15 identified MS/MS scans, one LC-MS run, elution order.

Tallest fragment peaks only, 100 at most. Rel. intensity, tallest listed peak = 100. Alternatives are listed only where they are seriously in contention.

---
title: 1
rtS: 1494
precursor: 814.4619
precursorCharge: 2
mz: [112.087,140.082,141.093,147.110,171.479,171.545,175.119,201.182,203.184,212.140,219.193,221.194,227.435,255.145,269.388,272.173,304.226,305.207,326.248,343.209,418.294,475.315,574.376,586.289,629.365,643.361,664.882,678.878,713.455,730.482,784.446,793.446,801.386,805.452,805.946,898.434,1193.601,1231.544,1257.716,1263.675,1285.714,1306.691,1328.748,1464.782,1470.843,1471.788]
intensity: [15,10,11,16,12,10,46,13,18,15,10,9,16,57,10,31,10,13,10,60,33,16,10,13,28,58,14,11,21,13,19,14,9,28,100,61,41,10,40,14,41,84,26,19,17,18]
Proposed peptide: (itraq8)-LGVRPSQGGEAPR (0.99)
PTMs: an iTRAQ 8-plex tag on the N-terminus | Elemental formula: C62[13C]7H118N23[15N]O21 | Share of listed intensity explained: 61% | Species: Capra hircus | Precursor neutral mass: 1626.909 Da
Annotated peaks:
112.09: imm(R-NH3)
175.12: y1+
255.15: y2-NH3+
272.17: y2+
343.21: y3+
418.29: b1+
475.32: b2+
574.38: b3+
586.29: y6+
643.36: b10++
678.88: b11++
713.46: b4-NH3+
730.48: b4+
801.39: y8+
805.45: prec-H2O++
805.95: prec-NH3++
898.43: y9+
1193.60: y12-NH3+
1257.72: a10+
1285.71: b10+

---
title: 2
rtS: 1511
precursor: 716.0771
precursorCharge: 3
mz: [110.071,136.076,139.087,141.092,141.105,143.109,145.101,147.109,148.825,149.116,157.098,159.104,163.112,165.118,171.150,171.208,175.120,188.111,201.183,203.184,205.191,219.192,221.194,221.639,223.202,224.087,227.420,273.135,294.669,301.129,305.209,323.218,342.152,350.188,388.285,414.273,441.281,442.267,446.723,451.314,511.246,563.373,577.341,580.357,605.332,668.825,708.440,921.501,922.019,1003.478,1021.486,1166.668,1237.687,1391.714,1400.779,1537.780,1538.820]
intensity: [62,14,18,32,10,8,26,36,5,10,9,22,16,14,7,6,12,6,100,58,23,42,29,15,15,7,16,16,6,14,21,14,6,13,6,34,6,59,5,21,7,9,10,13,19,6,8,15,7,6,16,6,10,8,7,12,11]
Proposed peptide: (itraq8)-HYASEEIK(itraq8)EK(itraq8) (0.99)
PTMs: an iTRAQ 8-plex tag on the N-terminus, an iTRAQ 8-plex tag on K8 and an iTRAQ 8-plex tag on K10 | Elemental formula: C75[13C]21H156N23[15N]3O28 | Share of listed intensity explained: 31% | Species: Capra hircus | Precursor neutral mass: 2145.209 Da
Annotated peaks:
110.07: imm(H)
136.08: imm(Y)
221.64: b1++
305.21: intact tag
414.27: a1+
442.27: b1+
446.72: b5++
451.31: y1+
511.25: b6++
563.37: y4++
577.34: a2+
580.36: y2+
605.33: b2+
1003.48: b6-H2O+
1021.49: b6+

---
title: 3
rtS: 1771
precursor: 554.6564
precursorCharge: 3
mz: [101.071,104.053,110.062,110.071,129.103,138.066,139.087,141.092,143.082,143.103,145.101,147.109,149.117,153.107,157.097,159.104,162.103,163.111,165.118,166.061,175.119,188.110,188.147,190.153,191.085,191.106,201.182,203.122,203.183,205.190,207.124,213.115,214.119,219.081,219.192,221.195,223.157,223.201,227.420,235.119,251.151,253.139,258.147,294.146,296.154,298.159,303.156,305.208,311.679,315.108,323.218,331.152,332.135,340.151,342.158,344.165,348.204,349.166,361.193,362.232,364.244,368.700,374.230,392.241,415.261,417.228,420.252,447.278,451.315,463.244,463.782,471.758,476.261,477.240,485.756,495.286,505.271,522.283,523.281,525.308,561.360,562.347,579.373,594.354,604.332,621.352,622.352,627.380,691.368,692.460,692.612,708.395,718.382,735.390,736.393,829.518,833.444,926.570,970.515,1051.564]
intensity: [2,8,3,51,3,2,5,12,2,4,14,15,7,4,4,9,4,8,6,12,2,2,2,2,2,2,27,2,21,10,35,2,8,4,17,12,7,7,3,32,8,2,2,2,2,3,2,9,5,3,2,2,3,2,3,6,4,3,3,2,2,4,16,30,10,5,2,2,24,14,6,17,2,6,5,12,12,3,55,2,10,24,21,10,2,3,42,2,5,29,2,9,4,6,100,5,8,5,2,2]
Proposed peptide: (itraq8)-SMVNPHIQK(itraq8) (0.99)
PTMs: an iTRAQ 8-plex tag on the N-terminus and an iTRAQ 8-plex tag on K9 | Elemental formula: C59[13C]14H124N20[15N]2O19S | Share of listed intensity explained: 61% | Precursor neutral mass: 1660.947 Da
Annotated peaks:
101.07: imm(Q)
104.05: imm(M)
110.07: imm(H)
207.12: int. PH-CO
214.12: int. VN
235.12: int. PH
251.15: int. HI
348.20: int. PHI
364.24: a1+
392.24: b1+
415.26: y4++
451.32: y1+
463.78: y5++
476.26: int. PHIQ
477.24: b6-NH3++
485.76: b6++
495.29: a2+
505.27: b2-H2O+
523.28: b2+
561.36: y2-H2O+
562.35: y2-NH3+
579.37: y2+
594.35: a3+
604.33: b3-H2O+
622.35: b3+
692.46: y3+
708.40: a4+
718.38: b4-H2O+
736.39: b4+
829.52: y4+
833.44: b5+
926.57: y5+
970.52: b6+

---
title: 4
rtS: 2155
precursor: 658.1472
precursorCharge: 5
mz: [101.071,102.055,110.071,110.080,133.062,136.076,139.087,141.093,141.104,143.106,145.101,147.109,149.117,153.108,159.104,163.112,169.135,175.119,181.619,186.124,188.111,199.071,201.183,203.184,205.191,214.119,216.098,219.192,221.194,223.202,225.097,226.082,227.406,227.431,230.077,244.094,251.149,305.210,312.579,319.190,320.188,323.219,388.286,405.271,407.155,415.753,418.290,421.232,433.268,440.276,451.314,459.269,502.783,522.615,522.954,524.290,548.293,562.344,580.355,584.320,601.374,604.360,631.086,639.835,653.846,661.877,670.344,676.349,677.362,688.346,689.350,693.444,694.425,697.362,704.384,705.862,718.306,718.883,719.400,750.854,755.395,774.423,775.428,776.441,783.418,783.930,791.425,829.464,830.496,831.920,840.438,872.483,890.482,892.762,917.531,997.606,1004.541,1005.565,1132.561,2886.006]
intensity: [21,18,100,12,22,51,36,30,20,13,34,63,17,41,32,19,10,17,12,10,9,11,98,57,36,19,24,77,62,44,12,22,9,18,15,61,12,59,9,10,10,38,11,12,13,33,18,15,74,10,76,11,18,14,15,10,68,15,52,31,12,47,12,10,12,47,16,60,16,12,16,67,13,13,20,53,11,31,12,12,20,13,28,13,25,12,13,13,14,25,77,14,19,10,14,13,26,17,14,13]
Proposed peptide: (itraq8)-QNQVK(itraq8)DNENVVNEYSSHLEK(itraq8) (0.90)
PTMs: an iTRAQ 8-plex tag on the N-terminus, an iTRAQ 8-plex tag on K5 and an iTRAQ 8-plex tag on K20 | Elemental formula: C120[13C]21H228N39[15N]3O47 | Share of listed intensity explained: 29% | Species: Capra hircus | Precursor neutral mass: 3285.700 Da
Annotated peaks:
101.07: imm(Q)
102.06: imm(E)
110.07: imm(H)
136.08: imm(Y)
305.21: intact tag
405.27: a1+
407.16: int. NEY
415.75: y4++
433.27: b1+
451.31: y1+
459.27: y5++
502.78: y6++
562.34: y2-H2O+
580.36: y2+
584.32: y7++
639.84: y8-H2O++
693.44: y3+
697.36: y9-NH3++
705.86: y9++
755.40: y10++
774.42: b8-NH3++
830.50: y4+
917.53: y5+

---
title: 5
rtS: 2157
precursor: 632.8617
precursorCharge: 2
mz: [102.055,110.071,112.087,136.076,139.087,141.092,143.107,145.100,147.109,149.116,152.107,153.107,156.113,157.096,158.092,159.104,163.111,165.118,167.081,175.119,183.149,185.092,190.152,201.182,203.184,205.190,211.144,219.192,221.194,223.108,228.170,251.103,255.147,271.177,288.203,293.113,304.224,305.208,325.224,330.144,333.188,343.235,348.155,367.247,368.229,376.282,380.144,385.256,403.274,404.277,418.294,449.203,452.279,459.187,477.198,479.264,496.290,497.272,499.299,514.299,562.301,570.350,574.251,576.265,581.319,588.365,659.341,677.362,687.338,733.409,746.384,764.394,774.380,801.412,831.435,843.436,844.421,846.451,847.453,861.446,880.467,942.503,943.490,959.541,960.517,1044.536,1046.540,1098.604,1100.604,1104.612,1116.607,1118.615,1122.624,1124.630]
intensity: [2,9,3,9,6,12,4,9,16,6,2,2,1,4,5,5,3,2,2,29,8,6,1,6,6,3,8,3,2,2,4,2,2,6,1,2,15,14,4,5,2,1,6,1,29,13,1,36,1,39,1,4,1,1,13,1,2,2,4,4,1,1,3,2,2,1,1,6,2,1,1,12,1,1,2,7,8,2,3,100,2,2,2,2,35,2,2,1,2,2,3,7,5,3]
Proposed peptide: (itraq8)-VPSYEPLR (0.99)
PTMs: an iTRAQ 8-plex tag on the N-terminus | Elemental formula: C51[13C]7H93N14[15N]O16 | Share of listed intensity explained: 62% | Precursor neutral mass: 1263.709 Da
Annotated peaks:
102.06: imm(E)
112.09: imm(R-NH3)
136.08: imm(Y)
157.10: int. PS-CO
158.09: y1-NH3+
167.08: int. PS-H2O
175.12: y1+
183.15: int. PL-CO
185.09: int. PS
211.14: int. PL
223.11: int. SY-CO
251.10: int. SY
271.18: y2-NH3+
288.20: y2+
293.11: int. YE
330.14: int. PSY-H2O
348.16: int. PSY
367.25: y3-H2O+
368.23: y3-NH3+
376.28: a1+
380.14: int. SYE
385.26: y3+
404.28: b1+
477.20: int. PSYE
496.29: y4-H2O+
497.27: y4-NH3+
514.30: y4+
570.35: b3-H2O+
574.25: int. PSYEP
588.37: b3+
677.36: y5+
687.34: int. PSYEPL
746.38: y6-H2O+
764.39: y6+
843.44: y7-H2O+
844.42: y7-NH3+
861.45: y7+
880.47: b5+

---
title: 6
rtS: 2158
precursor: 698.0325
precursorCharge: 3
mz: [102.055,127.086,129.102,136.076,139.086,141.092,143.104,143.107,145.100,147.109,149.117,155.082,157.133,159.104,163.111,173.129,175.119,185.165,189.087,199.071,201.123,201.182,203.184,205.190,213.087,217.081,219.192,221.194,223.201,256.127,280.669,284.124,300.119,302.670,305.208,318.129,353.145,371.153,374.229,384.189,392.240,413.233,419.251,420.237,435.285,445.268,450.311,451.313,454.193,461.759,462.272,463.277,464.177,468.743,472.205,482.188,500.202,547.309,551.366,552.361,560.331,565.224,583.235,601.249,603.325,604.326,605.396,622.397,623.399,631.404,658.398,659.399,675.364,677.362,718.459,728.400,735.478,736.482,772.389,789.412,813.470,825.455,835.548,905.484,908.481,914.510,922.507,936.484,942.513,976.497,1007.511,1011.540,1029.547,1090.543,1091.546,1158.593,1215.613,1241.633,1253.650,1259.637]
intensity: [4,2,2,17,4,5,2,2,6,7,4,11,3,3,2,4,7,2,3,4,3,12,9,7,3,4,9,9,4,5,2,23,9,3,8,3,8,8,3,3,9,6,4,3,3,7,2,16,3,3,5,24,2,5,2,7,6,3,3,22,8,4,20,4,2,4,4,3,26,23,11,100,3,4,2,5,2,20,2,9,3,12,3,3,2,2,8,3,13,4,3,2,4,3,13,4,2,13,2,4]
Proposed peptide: (itraq8)-NQGANFAYPPGGTQPIR (0.90)
PTMs: an iTRAQ 8-plex tag on the N-terminus | Elemental formula: C86[13C]7H142N27[15N]O27 | Share of listed intensity explained: 14% | Species: Capra hircus | Precursor neutral mass: 2091.076 Da
Annotated peaks:
136.08: imm(Y)
175.12: y1+
305.21: intact tag
413.23: y8++
419.25: b1+
461.76: y9++
547.31: b2+
604.33: b3+
675.36: b4+
728.40: y7+
772.39: b5-NH3+
789.41: b5+
825.46: y8+
905.48: y9-NH3+
908.48: a6+
922.51: y9+
936.48: b6+
1007.51: b7+
Likely also present: (itraq8)-SAPVPGESETVIATK(itraq8), 3+, precursor 698.73. Ions: y1+ 451.31, b2+ 463.28, y2+ 552.36, b3+ 560.33, y3+ 623.40, b4+ 659.40, y4+ 736.48, b6+ 813.47, y5+ 835.55, b7+ 942.51, b8+ 1029.55, b9+ 1158.59, b10+ 1259.64

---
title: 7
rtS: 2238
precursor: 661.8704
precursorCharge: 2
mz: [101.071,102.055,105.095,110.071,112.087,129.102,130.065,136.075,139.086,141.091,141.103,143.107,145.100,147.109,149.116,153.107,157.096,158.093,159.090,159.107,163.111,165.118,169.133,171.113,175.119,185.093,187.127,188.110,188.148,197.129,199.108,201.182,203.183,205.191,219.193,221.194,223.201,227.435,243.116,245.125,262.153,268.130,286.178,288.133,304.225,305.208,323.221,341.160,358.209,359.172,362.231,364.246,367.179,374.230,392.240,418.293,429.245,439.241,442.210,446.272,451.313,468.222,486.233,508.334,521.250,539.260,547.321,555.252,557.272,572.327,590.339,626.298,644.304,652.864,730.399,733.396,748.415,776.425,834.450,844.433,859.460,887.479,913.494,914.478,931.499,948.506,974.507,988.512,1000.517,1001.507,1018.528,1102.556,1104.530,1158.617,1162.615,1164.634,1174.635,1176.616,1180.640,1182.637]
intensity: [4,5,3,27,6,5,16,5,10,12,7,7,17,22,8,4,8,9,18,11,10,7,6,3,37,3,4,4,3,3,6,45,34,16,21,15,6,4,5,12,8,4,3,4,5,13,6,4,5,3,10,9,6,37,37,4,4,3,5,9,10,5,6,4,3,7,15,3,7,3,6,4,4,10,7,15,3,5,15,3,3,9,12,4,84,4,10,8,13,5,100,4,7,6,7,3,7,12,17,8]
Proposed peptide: (itraq8)-SPTWTALSR (0.99)
PTMs: an iTRAQ 8-plex tag on the N-terminus | Elemental formula: C52[13C]7H95N16[15N]O17 | Share of listed intensity explained: 32% | Precursor neutral mass: 1321.726 Da
Annotated peaks:
112.09: imm(R-NH3)
158.09: y1-NH3+
159.09: imm(W)
175.12: y1+
245.13: y2-NH3+
262.15: y2+
286.18: int. TAL
341.16: int. WTA-H2O
358.21: y3-NH3+
359.17: int. WTA
364.25: a1+
392.24: b1+
429.25: y4-NH3+
446.27: y4+
486.23: int. PTWT
547.32: y5+
557.27: int. PTWTA
572.33: b3-H2O+
590.34: b3+
652.86: prec-H2O++
733.40: y6+
776.43: b4+
834.45: y7+
859.46: b5-H2O+
913.49: y8-H2O+
914.48: y8-NH3+
931.50: y8+
948.51: b6+

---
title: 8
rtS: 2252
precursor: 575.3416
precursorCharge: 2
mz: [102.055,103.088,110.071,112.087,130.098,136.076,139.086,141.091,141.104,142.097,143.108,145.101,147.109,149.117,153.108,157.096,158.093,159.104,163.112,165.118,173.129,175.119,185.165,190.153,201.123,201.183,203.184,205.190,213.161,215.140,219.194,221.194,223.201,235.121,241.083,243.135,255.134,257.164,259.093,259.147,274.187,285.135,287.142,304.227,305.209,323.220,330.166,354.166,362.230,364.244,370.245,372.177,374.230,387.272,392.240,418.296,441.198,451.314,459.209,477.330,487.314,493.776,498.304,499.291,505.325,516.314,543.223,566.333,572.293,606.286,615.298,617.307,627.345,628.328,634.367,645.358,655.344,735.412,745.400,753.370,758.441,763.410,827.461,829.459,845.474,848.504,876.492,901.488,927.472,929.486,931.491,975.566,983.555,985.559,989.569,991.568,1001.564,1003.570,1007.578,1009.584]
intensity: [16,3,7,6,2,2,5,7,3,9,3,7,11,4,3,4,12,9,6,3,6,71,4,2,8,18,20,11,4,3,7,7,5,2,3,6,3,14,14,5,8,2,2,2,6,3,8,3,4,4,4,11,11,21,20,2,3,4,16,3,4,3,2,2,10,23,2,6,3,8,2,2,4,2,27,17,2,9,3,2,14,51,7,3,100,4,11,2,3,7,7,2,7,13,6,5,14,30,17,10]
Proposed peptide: (itraq8)-SIEEIVR (0.90); alternatively (itraq8)-SLEELVR (0.10)
PTMs: an iTRAQ 8-plex tag on the N-terminus | Elemental formula: C43[13C]7H88N13[15N]O16 | Share of listed intensity explained: 41% | Precursor neutral mass: 1148.669 Da
Annotated peaks, assuming the first:
102.06: imm(E)
112.09: imm(R-NH3)
158.09: y1-NH3+
175.12: y1+
257.16: y2-NH3+
274.19: y2+
354.17: int. IEE-H2O
364.24: a1+
370.25: y3-NH3+
372.18: int. IEE
387.27: y3+
392.24: b1+
477.33: a2+
487.31: b2-H2O+
498.30: y4-H2O+
499.29: y4-NH3+
505.33: b2+
516.31: y4+
566.33: prec-H2O++
627.35: y5-H2O+
628.33: y5-NH3+
634.37: b3+
645.36: y5+
745.40: b4-H2O+
758.44: y6+
763.41: b4+
848.50: a5+
876.49: b5+
975.57: b6+

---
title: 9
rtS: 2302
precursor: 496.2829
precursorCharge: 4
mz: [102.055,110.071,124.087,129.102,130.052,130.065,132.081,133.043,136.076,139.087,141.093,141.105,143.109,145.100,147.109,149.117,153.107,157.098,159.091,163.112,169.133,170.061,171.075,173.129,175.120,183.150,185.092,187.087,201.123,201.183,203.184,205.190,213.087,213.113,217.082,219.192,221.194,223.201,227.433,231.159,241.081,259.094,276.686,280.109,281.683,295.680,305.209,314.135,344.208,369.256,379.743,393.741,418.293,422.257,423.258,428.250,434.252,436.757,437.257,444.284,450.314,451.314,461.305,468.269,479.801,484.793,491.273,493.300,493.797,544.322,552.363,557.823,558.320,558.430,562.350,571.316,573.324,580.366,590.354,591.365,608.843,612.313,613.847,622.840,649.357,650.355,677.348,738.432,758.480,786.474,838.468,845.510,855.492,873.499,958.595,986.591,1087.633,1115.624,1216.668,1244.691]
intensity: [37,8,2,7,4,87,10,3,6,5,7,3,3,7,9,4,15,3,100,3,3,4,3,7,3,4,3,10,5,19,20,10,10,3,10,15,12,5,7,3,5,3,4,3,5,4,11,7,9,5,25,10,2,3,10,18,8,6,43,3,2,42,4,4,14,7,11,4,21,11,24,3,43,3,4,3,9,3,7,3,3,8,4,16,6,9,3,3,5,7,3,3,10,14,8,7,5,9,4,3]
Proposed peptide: (itraq8)-REPVSLEEWTK(itraq8) (0.99)
PTMs: an iTRAQ 8-plex tag on the N-terminus and an iTRAQ 8-plex tag on K11 | Elemental formula: C75[13C]14H144N22[15N]2O26 | Share of listed intensity explained: 50% | Precursor neutral mass: 1981.102 Da
Annotated peaks:
102.06: imm(E)
159.09: imm(W)
173.13: int. SL-CO
201.12: int. SL
231.16: b1++
276.69: y2++
295.68: b2++
305.21: intact tag
344.21: b3++
393.74: b4++
428.25: b5-H2O++
434.25: y4++
437.26: b5++
451.31: y1+
461.31: b1+
484.79: b6-H2O++
493.80: b6++
552.36: y2+
558.32: b7++
573.32: b2-NH3+
590.35: b2+
622.84: b8++
738.43: y3+
758.48: a4+
786.47: b4+
845.51: a5+
855.49: b5-H2O+
873.50: b5+
958.60: a6+
986.59: b6+
1087.63: a7+
1115.62: b7+
1244.69: b8+

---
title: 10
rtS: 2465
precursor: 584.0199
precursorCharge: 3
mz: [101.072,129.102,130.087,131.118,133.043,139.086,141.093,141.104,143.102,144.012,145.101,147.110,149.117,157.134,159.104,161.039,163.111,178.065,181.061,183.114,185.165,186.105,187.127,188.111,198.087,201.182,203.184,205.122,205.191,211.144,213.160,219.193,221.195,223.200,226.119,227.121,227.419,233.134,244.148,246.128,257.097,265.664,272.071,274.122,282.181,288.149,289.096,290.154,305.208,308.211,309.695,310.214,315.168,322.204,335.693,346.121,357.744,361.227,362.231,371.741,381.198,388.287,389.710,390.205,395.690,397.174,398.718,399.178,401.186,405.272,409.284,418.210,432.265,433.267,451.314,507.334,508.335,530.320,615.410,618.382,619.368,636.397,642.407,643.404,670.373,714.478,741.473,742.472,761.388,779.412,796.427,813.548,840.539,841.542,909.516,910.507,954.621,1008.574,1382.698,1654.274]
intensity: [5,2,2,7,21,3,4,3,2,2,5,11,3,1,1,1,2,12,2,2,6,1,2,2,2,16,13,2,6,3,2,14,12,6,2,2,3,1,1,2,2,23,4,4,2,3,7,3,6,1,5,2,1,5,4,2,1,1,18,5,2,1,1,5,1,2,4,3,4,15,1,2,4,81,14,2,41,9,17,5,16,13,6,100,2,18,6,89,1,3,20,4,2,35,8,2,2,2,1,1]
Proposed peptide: (itraq8)-GAPLVVIC(cam)QGK(itraq8) (0.99)
PTMs: an iTRAQ 8-plex tag on the N-terminus, carbamidomethylation on C8 and an iTRAQ 8-plex tag on K11 | Elemental formula: C64[13C]14H136N20[15N]2O20S | Share of listed intensity explained: 68% | Precursor neutral mass: 1749.038 Da
Annotated peaks:
101.07: imm(Q)
133.04: imm(C(cam))
185.17: int. LV-CO
211.14: int. PL
213.16: int. LV
246.13: int. IC(cam)-CO
274.12: int. IC(cam)
282.18: int. APL
289.10: int. C(cam)Q
305.21: intact tag
362.23: b1+
390.21: y4-NH3++
398.72: y4++
405.27: a2+
433.27: b2+
451.31: y1+
508.34: y2+
530.32: b3+
615.41: a4+
618.38: y3-H2O+
619.37: y3-NH3+
636.40: y3+
643.40: b4+
714.48: a5+
742.47: b5+
796.43: y4+
813.55: a6+
841.54: b6+
909.52: y5+
954.62: b7+
1008.57: y6+

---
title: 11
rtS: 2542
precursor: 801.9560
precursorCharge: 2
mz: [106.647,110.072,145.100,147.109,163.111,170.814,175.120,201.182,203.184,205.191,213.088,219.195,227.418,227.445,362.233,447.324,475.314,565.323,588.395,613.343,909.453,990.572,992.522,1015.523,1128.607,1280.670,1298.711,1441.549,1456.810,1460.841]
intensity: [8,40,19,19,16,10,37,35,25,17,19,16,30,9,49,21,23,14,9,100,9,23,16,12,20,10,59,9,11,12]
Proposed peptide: (itraq8)-GLLSSLDHTSIR (0.90)
PTMs: an iTRAQ 8-plex tag on the N-terminus | Elemental formula: C62[13C]7H119N20[15N]O22 | Share of listed intensity explained: 48% | Precursor neutral mass: 1601.897 Da
Annotated peaks:
110.07: imm(H)
175.12: y1+
362.23: b1+
447.32: a2+
475.31: b2+
588.40: b3+
613.34: y5+
990.57: b7+
1015.52: y9+
1128.61: y10+

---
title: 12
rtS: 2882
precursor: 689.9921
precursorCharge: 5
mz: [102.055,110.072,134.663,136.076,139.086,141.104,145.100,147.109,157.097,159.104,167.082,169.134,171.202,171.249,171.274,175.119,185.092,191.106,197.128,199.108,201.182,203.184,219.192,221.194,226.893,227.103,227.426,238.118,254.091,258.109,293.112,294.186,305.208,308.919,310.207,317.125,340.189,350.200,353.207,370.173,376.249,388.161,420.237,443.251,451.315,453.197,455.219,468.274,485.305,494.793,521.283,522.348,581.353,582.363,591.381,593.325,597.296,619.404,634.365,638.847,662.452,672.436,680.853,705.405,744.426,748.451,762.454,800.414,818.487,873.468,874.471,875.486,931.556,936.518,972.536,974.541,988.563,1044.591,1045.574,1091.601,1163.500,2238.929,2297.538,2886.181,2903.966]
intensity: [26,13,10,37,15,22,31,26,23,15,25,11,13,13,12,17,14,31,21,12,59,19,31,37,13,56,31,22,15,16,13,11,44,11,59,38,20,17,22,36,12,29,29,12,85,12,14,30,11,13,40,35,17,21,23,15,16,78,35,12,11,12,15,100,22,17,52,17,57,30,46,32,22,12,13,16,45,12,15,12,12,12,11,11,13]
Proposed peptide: (itraq8)-DTIALLC(cam)K(itraq8)PEPELNAAIPSANPAK(itraq8) (0.90)
PTMs: an iTRAQ 8-plex tag on the N-terminus, carbamidomethylation on C7, an iTRAQ 8-plex tag on K8 and an iTRAQ 8-plex tag on K24 | Elemental formula: C132[13C]21H257N38[15N]3O45S | Share of listed intensity explained: 36% | Precursor neutral mass: 3444.924 Da
Annotated peaks:
102.06: imm(E)
305.21: intact tag
310.21: y3++
370.17: int. PSAN
420.24: b1+
451.32: y1+
453.20: int. PEPE
494.79: y7++
521.28: b2+
522.35: y2+
619.40: y3+
634.37: b3+
705.41: b4+
762.45: b8++
818.49: b5+
988.56: y7+
1091.60: b7+

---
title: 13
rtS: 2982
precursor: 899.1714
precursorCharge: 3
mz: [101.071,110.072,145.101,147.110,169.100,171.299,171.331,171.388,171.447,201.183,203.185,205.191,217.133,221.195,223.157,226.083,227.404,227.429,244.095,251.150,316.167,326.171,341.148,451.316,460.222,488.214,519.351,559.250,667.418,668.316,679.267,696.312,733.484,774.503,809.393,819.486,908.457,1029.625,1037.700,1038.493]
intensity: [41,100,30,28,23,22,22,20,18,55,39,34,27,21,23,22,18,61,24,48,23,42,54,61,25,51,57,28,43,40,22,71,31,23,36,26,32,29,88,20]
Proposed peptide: (ac)-SNPFAHLVEPLDPAQPGK(itraq8)K(itraq8) (0.99)
PTMs: acetylation on the N-terminus, an iTRAQ 8-plex tag on K18 and an iTRAQ 8-plex tag on K19 | Elemental formula: C109[13C]14H195N31[15N]2O34 | Share of listed intensity explained: 62% | Precursor neutral mass: 2694.492 Da
Annotated peaks:
101.07: imm(Q)
110.07: imm(H)
223.16: int. HL-CO
226.08: b2-H2O+
244.10: b2+
251.15: int. HL
316.17: int. PFA
326.17: int. VEP
341.15: b3+
451.32: y1+
460.22: a4+
488.21: b4+
519.35: y4++
559.25: b5+
667.42: y7++
668.32: a6+
696.31: b6+
809.39: b7+
908.46: b8+
1037.70: y4+

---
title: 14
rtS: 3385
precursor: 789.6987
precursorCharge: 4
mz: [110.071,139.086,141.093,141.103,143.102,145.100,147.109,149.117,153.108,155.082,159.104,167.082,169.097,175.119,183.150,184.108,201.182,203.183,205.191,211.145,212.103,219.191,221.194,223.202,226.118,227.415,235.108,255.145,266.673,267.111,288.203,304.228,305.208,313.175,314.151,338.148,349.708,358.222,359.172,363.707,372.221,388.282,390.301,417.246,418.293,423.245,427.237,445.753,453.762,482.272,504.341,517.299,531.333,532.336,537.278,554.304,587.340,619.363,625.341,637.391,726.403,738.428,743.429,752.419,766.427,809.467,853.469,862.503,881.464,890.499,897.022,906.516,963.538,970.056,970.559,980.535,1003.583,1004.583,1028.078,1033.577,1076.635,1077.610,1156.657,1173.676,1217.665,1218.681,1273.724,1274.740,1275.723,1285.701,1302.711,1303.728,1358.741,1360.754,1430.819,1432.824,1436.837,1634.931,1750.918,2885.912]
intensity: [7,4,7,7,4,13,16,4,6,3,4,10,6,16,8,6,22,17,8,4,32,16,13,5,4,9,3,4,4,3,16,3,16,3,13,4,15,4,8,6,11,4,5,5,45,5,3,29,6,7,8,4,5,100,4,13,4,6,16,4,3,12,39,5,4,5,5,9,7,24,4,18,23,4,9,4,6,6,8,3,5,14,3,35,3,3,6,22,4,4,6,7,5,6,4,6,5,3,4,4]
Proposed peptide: (itraq8)-LNPNFLVDFGK(itraq8)EPLGPALAHELR (0.99)
PTMs: an iTRAQ 8-plex tag on the N-terminus and an iTRAQ 8-plex tag on K11 | Elemental formula: C132[13C]14H231N37[15N]2O38 | Share of listed intensity explained: 58% | Precursor neutral mass: 3154.766 Da
Annotated peaks:
110.07: imm(H)
141.10: int. PA-CO
155.08: int. GP
169.10: int. PA
175.12: y1+
183.15: int. PL-CO
184.11: int. NP-CO
211.15: int. PL
212.10: int. NP
226.12: int. GPA
288.20: y2+
313.18: y5++
338.15: int. AHE
359.17: int. PNF
390.30: a1+
417.25: y3+
418.29: b1+
453.76: y8++
482.27: y9++
504.34: a2+
532.34: b2+
537.28: y4-NH3+
554.30: y4+
587.34: y11++
625.34: y5+
726.40: b4-NH3+
738.43: y6+
743.43: b4+
752.42: int. DFGK(itraq8)
809.47: y7+
862.50: a5+
890.50: b5+
906.52: y8+
963.54: y9+
970.06: y15++
970.56: y15++ 13C
1003.58: b6+
1004.58: b6+ 13C
1076.64: y10+
1156.66: y11-NH3+
1173.68: y11+
1217.67: b8+
1285.70: y12-NH3+
1302.71: y12+
1303.73: y21-H2O++
1360.75: y22-H2O++

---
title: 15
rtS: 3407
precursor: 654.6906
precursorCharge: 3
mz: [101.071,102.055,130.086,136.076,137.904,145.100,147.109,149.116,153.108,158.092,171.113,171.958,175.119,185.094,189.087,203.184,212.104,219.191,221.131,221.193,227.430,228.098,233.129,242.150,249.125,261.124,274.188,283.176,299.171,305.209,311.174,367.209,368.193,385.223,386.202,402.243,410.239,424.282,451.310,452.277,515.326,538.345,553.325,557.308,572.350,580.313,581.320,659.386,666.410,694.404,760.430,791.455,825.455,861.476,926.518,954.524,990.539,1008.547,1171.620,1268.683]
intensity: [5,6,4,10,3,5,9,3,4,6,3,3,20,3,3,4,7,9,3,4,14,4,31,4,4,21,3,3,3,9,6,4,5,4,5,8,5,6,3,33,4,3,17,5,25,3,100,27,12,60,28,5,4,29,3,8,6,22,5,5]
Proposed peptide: (itraq8)-FEIPYFTTSGIQVR (0.99)
PTMs: an iTRAQ 8-plex tag on the N-terminus | Elemental formula: C85[13C]7H140N21[15N]O25 | Share of listed intensity explained: 81% | Precursor neutral mass: 1961.050 Da
Annotated peaks:
101.07: imm(Q)
102.06: imm(E)
136.08: imm(Y)
158.09: y1-NH3+
171.11: int. GI
175.12: y1+
189.09: int. TS
233.13: int. PY-CO
242.15: int. IQ
249.13: int. FT
261.12: int. PY
274.19: y2+
299.17: int. GIQ
305.21: intact tag
385.22: y3-NH3+
386.20: int. SGIQ
402.24: y3+
424.28: a1+
452.28: b1+
515.33: y4+
553.33: a2+
572.35: y5+
581.32: b2+
659.39: y6+
666.41: a3+
694.40: b3+
760.43: y7+
791.46: b4+
861.48: y8+
954.52: b5+
990.54: y9-H2O+
1008.55: y9+
1171.62: y10+
1268.68: y11+

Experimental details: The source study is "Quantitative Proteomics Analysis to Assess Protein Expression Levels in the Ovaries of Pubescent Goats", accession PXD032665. Species sampled: Capra hircus. Conditions of this sample: strain: Anhui white goat; material: ovary; itraq mix: prepubertal and pubertal ovaries. Digestion of the proteins employed trypsin. Instrument | Q Exactive HF.